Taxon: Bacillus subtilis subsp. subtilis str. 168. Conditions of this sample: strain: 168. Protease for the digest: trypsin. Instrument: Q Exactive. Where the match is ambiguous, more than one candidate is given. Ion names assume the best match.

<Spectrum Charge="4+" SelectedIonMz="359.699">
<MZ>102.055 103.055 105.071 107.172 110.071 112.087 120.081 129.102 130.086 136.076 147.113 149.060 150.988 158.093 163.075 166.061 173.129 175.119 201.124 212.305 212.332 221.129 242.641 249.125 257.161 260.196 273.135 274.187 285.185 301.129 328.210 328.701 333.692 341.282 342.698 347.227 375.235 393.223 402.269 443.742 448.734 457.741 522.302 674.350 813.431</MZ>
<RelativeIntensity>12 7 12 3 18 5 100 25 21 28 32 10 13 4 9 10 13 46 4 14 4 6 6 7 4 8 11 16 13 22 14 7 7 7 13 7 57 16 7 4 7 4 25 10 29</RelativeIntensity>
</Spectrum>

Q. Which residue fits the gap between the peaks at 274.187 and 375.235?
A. With a residue mass of 101.048, threonine (T) matches the gap of 101.048.

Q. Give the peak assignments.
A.
175.12,y1 +R
274.19,y2 +V
375.24,y3 +T
522.30,y4 +F
242.64,b5²⁺
342.70,b7²⁺ +IS
813.43,b8 +E
457.74,b9²⁺ +T
158.09,y1-NH3
257.16,y2-NH3
333.69,b7-H2O²⁺
448.73,b9-H2O²⁺
173.13,internal IS-CO
201.12,internal IS
102.06,immonium E
112.09,immonium R-NH3
120.08,immonium F

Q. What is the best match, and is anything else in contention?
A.
#1 RRGGGISETFTVR - high, 99%